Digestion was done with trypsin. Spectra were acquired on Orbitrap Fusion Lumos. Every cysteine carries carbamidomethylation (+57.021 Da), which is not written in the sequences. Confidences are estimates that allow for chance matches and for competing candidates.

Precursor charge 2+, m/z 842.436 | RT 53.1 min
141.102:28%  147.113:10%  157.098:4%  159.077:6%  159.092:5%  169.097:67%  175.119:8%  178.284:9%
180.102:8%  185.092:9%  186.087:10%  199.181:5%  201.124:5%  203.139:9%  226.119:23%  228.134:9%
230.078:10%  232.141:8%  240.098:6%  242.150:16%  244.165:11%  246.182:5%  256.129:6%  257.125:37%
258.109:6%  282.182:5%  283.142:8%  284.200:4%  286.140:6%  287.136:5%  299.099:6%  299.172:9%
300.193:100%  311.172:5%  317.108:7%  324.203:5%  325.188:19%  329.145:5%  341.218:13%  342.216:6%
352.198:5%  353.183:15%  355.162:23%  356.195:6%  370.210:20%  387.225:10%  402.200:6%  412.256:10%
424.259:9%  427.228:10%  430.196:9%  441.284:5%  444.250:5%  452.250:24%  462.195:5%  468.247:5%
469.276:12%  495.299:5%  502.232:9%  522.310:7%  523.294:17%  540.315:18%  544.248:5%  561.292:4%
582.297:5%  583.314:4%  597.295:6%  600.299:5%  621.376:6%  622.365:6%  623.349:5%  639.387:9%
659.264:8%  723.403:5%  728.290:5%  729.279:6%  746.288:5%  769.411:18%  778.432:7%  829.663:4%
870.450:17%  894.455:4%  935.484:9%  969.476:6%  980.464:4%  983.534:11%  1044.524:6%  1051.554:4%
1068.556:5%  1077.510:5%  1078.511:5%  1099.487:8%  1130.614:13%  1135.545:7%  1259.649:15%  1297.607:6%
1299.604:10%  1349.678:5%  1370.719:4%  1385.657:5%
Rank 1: QGAIVAVTGDGVNDSPAL
Chance of being right: 0.99
Modifications: none
Intensity explained: 40%
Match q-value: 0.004
Measured neutral mass: 1682.857 Da
Peptide ends: one end was not made by the enzyme
Stretches of unproven order: Q1-G2, T8-V12, N13-D14, A17-L18
Peak identities: 203.139 y(2), 300.193 y(3), 387.225 y(4), 186.087 b(2), 257.125 b(3), 370.210 b(4), 469.276 b(5), 540.315 b(6), 639.387 b(7), 1068.556 b(12), 282.182 y(3)-H2O, 240.098 b(3)-NH3, 352.198 b(4)-H2O, 353.183 b(4)-NH3, 452.250 b(5)-NH3, 522.310 b(6)-H2O, 523.294 b(6)-NH3, 621.376 b(7)-H2O, 622.365 b(7)-NH3, 723.403 b(8)-NH3, 894.455 b(10)-H2O, 1051.554 b(12)-NH3, 342.216 a(4), 441.284 a(5), 230.078 internal GDG, 242.150 internal GAI, 256.129 internal SPA, 284.200 internal AIV, 299.099 internal NDS-H2O, 317.108 internal NDS, 329.145 internal VND, 341.218 internal GAIV